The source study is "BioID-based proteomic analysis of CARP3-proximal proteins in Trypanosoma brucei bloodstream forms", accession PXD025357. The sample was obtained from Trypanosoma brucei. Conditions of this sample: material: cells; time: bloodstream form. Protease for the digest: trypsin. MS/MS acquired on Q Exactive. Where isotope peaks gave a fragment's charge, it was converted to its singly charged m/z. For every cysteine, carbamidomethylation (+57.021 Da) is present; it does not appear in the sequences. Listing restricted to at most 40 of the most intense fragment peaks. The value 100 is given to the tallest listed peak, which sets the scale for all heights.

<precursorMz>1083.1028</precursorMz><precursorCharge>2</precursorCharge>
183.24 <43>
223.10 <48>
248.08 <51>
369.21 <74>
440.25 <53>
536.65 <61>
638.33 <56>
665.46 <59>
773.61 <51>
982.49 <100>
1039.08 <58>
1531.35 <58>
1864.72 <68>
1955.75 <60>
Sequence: LPTGIASIVFAIPAYAAYAQK
Reliability: 60%
Other contenders: another sequence or form 40%
Fragment matches:
369.21: b4
440.25: internal-PTGIA
982.49: y9